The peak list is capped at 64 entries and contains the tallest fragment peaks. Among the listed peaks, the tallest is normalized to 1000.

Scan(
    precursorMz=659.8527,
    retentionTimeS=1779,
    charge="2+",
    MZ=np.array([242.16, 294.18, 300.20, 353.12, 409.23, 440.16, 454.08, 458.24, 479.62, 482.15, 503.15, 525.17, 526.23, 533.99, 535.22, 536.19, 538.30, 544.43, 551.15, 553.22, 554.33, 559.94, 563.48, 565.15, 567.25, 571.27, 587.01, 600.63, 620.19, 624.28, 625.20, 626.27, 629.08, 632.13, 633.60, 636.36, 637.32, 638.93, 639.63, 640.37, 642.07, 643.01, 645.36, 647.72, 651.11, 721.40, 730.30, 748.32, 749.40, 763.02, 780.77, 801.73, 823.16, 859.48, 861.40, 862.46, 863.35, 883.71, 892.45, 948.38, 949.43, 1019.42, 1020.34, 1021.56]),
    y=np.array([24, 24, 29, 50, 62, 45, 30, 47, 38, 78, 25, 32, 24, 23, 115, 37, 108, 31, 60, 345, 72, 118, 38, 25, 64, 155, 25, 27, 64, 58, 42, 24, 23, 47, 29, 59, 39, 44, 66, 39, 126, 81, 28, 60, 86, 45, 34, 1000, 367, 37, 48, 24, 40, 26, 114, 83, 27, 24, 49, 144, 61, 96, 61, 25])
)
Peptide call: SIVASIPLEDM(ox)K
Conf.: 99%
Modifications: oxidation on M11
Chemical formula: C57H99N13O20S
Share of listed intensity explained: 61%
Protein: Serine/threonine-protein phosphatase 2A activator (Tb08.29O9.490, Q580F3)
Position in protein: 78-89
Neutral mass: 1317.691 Da
Order taken from the database: S1-I2, P7-L8, M11-K12
Ions assigned: 294.18 [y2], 300.20 [b3], 353.12 [b4-H2O], 409.23 [y3], 440.16 [b5-H2O], 458.24 [b5], 538.30 [y4], 553.22 [b6-H2O], 554.33 [b6-H2O 13C], 559.94 [y10 2+], 571.27 [b6], 640.37 [a7], 730.30 [y6-H2O], 748.32 [y6], 749.40 [y6 13C], 861.40 [y7], 892.45 [b9-H2O], 948.38 [y8], 949.43 [y8 13C], 1019.42 [y9], 1020.34 [y9 13C]

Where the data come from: The sample material stems from Trypanosoma brucei. The peptides result from digestion with trypsin. Mass spectrometer: LTQ Orbitrap. Fragmentation method: CID. Low-resolution MS/MS; allow 0.5 m/z on fragment masses.